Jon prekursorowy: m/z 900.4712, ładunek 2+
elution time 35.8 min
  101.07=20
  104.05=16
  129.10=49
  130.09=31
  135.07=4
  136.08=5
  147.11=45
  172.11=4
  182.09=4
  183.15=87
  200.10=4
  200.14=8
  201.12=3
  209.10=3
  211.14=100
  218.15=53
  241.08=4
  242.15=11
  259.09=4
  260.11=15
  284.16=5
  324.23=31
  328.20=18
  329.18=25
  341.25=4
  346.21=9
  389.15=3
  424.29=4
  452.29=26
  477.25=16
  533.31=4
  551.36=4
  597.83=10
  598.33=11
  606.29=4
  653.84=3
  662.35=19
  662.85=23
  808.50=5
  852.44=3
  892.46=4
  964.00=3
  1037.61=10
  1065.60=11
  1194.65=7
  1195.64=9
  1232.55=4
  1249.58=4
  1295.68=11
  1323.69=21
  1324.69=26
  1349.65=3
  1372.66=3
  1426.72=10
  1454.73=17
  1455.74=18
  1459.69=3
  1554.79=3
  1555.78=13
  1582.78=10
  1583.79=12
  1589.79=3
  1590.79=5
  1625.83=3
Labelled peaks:
147.11,y1 +K
218.15,y2 +A
346.21,y3 +Q
477.25,y4 +M
606.29,y5 +E
1249.58,y10
1589.79,y13 +LQV
211.14,b2 +PL
324.23,b3 +L
452.29,b4 +Q
551.36,b5 +V
808.50,b7 +TR
1065.60,b9 +QE
533.31,b9²⁺
1194.65,b10 +E
597.83,b10²⁺
1323.69,b11 +E
662.35,b11²⁺
1454.73,b12 +M
1582.78,b13 +Q
129.10,y1-H2O
130.09,y1-NH3
200.14,y2-H2O
201.12,y2-NH3
328.20,y3-H2O
329.18,y3-NH3
1232.55,y10-NH3
1459.69,y12-NH3
653.84,b11-NH3²⁺
183.15,a2
424.29,a4
1037.61,a9
1554.79,a13
172.11,internal QA-CO
200.10,internal QA
241.08,internal EE-H2O
242.15,internal LQ
259.09,internal EE
260.11,internal MQ
389.15,internal EMQ
101.07,Q immonium
104.05,M immonium
598.33,b10²⁺ M+1
662.85,b11²⁺ M+1
1195.64,b10 M+1
1324.69,b11 M+1
1455.74,b12 M+1
1583.79,b13 M+1
1590.79,y13 M+1
Top hit: PLLQVTRQEEEMQAK
Estimated confidence: high
Formula: C76H130N22O26S; Calculated mass: 1798.9247 Da; Mass error: +1.7 ppm; Explained intensity: 91%; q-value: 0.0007; Protein match: Myosin-11 (Myh11, O08638); Position in protein: 843-857; Order taken from the database: P1-L2, T6-R7, Q8-E9

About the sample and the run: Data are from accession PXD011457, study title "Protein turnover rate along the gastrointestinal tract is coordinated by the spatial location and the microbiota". The specimen is from Mus musculus. Sample details: treatment: germ-free. Cleaved with trypsin. The technique used to fragment the peptides was HCD.